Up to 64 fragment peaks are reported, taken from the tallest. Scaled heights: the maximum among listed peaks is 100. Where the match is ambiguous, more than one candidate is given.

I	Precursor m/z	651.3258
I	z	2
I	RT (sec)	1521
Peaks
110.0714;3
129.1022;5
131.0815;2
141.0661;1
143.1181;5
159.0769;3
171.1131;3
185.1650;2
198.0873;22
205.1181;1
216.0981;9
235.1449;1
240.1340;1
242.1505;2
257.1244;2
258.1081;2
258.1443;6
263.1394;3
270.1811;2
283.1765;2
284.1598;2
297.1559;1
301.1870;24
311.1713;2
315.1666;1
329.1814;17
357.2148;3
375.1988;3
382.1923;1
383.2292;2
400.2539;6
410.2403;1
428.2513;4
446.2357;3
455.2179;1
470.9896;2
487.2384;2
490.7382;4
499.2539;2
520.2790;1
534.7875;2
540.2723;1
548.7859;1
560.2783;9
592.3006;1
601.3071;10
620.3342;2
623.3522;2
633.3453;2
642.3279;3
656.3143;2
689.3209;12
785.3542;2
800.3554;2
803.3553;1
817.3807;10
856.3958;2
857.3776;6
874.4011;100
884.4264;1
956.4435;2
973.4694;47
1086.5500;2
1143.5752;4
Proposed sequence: ASGLVGQENAREA [99%]
Modified residues: none
Formula: C52H88N18O21
Theoretical neutral mass: 1300.6371 Da
From protein: RuvB-like 1 (RUVBL1, Q9Y265)
Protein positions: 36-48
Protein's organism: Homo sapiens
Peak identities: y_8 (874.40), y_9 (973.47), a_4 (301.19), b_3-H2O (198.09), b_4 (329.18), y_6 (689.32), y_7 (817.38), y_5 (560.28), b_3 (216.10), a_5 (400.25), y_8-NH3 (857.38), int. SGL (258.14), int. GL-CO (143.12), y_11 (1143.58), b_5 (428.25), y_4 (446.24), y_3 (375.20), int. GL (171.11), b_2 (159.08), int. SGLV (357.21), y_7-NH3 (800.36), y_9-NH3 (956.44), int. QE (258.11), y_10 (1086.55), y_8-H2O (856.40), y_9 2+ (487.24), a_2 (131.08), int. GLV (270.18), b_4-H2O (311.17), b_5-H2O (410.24), b_2-H2O (141.07), int. SGL-H2O (240.13)

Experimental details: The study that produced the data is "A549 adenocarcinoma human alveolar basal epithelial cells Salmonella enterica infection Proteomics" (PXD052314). Species listed for the study: Escherichia coli and Homo sapiens. Conditions of this sample: strain: A549; material: cells. Measurement was carried out with no protease digestion. The mass spectrometer used was Orbitrap Exploris 480, with HCD as the fragmentation method.